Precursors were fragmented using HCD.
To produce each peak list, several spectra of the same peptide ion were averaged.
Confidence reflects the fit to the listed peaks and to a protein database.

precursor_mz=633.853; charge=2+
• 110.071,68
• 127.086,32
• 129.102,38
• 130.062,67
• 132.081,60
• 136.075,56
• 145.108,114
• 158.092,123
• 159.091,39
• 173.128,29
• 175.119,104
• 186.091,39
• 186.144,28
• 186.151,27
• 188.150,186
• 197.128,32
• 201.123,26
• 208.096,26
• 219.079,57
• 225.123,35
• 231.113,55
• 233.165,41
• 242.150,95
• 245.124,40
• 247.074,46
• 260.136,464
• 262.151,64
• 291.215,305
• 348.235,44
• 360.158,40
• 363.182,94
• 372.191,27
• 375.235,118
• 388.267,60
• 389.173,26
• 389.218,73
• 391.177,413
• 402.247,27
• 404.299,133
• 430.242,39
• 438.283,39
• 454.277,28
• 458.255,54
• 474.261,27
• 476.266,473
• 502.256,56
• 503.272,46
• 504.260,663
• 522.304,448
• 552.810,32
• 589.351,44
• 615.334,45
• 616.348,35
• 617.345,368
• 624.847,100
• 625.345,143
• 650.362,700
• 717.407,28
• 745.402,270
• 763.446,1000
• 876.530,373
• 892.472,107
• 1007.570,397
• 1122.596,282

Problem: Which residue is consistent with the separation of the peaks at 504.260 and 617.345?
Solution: Delta = 113.085; match: leucine or isoleucine (L/I) (residue mass 113.084).

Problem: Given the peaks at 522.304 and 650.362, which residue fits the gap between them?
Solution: A difference of 128.058 is observed; it matches glutamine (Q), residue mass 128.059.

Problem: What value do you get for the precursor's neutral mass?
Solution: Subtract 1.00728 from the m/z and multiply the result by 2: 1265.691 Da.

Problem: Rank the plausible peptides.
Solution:
1) (itraq4)-DMILQFISR, 99%

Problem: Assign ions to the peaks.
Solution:
145.108 cleaved tag
158.092 y1-NH3
173.128 int. IS-CO
175.119 y1
201.123 int. IS
242.150 int. LQ
245.124 y2-NH3
260.136 b1
262.151 y2
363.182 a2
375.235 y3
389.218 int. LQF
391.177 b2
476.266 a3
504.260 b3
522.304 y4
589.351 a4
617.345 b4
624.847 precursor-H2O^2+
625.345 precursor-NH3^2+
650.362 y5
717.407 a5
745.402 b5
763.446 y6
876.530 y7
892.472 b6
1007.570 y8

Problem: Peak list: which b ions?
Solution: b1, b2, b3, b4, b5 and b6.